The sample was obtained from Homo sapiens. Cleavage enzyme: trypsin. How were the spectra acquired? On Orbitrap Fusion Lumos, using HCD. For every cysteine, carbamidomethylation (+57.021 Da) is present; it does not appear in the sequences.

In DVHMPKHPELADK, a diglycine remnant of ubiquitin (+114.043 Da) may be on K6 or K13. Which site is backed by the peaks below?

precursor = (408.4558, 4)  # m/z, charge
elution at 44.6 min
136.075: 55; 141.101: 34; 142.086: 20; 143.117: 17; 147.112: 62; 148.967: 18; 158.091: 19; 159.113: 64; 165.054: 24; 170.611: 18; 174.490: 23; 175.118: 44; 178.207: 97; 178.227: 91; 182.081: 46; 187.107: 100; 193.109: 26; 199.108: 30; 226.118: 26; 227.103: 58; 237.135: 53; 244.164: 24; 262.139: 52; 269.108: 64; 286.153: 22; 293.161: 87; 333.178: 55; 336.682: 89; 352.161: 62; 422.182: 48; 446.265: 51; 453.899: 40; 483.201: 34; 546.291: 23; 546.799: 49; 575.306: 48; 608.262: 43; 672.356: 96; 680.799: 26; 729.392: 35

K6 bears the modification, and the peptide is DVHMPK[GG]HPELADK. K6 accounts for y1 at 147.112, y6^2 at 336.682 and y6 at 672.356, which K13 cannot do.

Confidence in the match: 99%
Peaks accounted for: {"187.107": "a2", "672.356": "y6", "336.682": "y6^2", "147.112": "y1", "352.161": "b3", "333.178": "y3", "262.139": "y2", "446.265": "y4", "575.306": "y5", "483.201": "b4"}